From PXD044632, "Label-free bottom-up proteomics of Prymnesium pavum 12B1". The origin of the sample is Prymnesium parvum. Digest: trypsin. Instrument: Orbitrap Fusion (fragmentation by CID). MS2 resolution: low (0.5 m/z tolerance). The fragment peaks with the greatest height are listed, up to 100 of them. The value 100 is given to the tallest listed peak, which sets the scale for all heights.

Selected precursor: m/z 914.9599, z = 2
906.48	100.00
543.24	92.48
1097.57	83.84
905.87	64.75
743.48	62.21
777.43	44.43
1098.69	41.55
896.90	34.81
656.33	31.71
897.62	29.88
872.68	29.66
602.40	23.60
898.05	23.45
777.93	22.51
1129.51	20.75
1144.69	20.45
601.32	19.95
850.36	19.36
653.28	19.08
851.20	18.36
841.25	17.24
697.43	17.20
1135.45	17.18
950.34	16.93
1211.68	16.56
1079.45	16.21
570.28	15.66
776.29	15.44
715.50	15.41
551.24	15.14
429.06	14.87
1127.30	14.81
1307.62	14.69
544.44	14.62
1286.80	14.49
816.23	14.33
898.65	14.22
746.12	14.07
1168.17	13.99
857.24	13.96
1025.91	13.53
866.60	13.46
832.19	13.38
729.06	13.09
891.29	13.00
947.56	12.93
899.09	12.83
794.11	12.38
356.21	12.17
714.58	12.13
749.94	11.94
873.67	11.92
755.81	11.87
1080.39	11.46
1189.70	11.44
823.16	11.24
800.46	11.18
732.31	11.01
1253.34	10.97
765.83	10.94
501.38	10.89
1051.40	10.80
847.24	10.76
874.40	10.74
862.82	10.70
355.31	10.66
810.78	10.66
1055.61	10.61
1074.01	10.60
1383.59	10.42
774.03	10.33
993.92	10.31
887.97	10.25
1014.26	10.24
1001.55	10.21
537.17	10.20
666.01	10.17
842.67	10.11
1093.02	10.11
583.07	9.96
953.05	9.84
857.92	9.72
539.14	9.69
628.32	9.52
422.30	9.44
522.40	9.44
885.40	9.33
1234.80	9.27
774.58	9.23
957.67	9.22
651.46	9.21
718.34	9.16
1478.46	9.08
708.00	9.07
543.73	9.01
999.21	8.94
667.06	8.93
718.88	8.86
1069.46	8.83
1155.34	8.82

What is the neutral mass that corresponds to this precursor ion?
Multiplying (m/z − 1.00728) by 2 gives a neutral mass of 1827.905 Da.

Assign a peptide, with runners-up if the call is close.
#1 QM[+15.9949]LGATNPQESLPGTIR (confidence 0.99)

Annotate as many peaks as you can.
543.24 [y5+] | 601.32 [b6-NH3+] | 656.33 [y6+] | 732.31 [b7+] | 743.48 [y7+] | 777.43 [y15++] | 872.68 [y8+] | 873.67 [y8+ M+1] | 905.87 [prec-H2O++] | 1069.46 [b10-NH3+] | 1097.57 [y10+] | 1098.69 [y10+ M+1] | 1211.68 [y11+] | 1383.59 [b13+ or y13+]

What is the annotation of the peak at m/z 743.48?
m/z 743.48: y7+, the last 7 residues (SLPGTIR), charge 1+.